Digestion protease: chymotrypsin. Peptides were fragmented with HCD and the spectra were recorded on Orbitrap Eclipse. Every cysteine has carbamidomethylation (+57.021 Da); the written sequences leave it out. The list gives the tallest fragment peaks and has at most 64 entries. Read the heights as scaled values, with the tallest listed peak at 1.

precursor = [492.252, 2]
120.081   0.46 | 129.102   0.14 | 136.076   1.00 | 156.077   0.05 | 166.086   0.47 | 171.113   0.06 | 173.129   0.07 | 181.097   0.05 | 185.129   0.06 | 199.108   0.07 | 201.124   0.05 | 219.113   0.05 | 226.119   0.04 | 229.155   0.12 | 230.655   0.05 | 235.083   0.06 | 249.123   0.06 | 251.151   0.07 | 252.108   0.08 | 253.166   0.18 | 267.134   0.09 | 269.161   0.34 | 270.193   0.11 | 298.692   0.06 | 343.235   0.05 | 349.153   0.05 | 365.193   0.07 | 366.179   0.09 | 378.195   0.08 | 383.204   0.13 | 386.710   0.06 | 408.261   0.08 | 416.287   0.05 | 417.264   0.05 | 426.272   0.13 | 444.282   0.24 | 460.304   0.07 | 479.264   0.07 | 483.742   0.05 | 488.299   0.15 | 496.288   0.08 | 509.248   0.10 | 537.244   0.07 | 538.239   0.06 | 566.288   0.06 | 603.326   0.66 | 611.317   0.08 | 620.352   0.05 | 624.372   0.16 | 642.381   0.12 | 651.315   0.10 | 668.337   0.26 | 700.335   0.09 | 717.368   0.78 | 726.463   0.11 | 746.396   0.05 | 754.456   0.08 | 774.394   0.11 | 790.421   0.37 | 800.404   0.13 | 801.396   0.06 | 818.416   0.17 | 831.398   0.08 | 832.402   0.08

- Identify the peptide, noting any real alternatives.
  LRFADNTF
Certainty: high, 99%
Alternative assignments: none

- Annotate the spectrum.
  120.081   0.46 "imm F" | 129.102   0.14 "unknown" | 136.076   1.00 "unknown" | 156.077   0.05 "unknown" | 166.086   0.47 "y1" | 171.113   0.06 "unknown" | 173.129   0.07 "unknown" | 181.097   0.05 "unknown" | 185.129   0.06 "unknown" | 199.108   0.07 "unknown" | 201.124   0.05 "unknown" | 219.113   0.05 "unknown" | 226.119   0.04 "unknown" | 229.155   0.12 "unknown" | 230.655   0.05 "unknown" | 235.083   0.06 "unknown" | 249.123   0.06 "y2-H2O" | 251.151   0.07 "unknown" | 252.108   0.08 "unknown" | 253.166   0.18 "b2-NH3" | 267.134   0.09 "y2" | 269.161   0.34 "unknown" | 270.193   0.11 "b2" | 298.692   0.06 "unknown" | 343.235   0.05 "unknown" | 349.153   0.05 "unknown" | 365.193   0.07 "unknown" | 366.179   0.09 "unknown" | 378.195   0.08 "unknown" | 383.204   0.13 "unknown" | 386.710   0.06 "unknown" | 408.261   0.08 "unknown" | 416.287   0.05 "unknown" | 417.264   0.05 "b3" | 426.272   0.13 "unknown" | 444.282   0.24 "unknown" | 460.304   0.07 "a4" | 479.264   0.07 "unknown" | 483.742   0.05 "prec-NH3 2+" | 488.299   0.15 "b4" | 496.288   0.08 "unknown" | 509.248   0.10 "unknown" | 537.244   0.07 "unknown" | 538.239   0.06 "unknown" | 566.288   0.06 "unknown" | 603.326   0.66 "b5" | 611.317   0.08 "unknown" | 620.352   0.05 "unknown" | 624.372   0.16 "unknown" | 642.381   0.12 "unknown" | 651.315   0.10 "unknown" | 668.337   0.26 "unknown" | 700.335   0.09 "b6-NH3" | 717.368   0.78 "b6" | 726.463   0.11 "unknown" | 746.396   0.05 "unknown" | 754.456   0.08 "unknown" | 774.394   0.11 "unknown" | 790.421   0.37 "a7" | 800.404   0.13 "b7-H2O" | 801.396   0.06 "b7-NH3" | 818.416   0.17 "b7" | 831.398   0.08 "unknown" | 832.402   0.08 "unknown"
Likely also present: KLTTPTYGDLNHL, 3+, precursor 491.60. Ions: 269.161 y2 | 343.235 b3 | 383.204 y3 | 444.282 b4 | 496.288 y4 | 611.317 y5 | 642.381 b6 | 668.337 y6 | 831.398 y7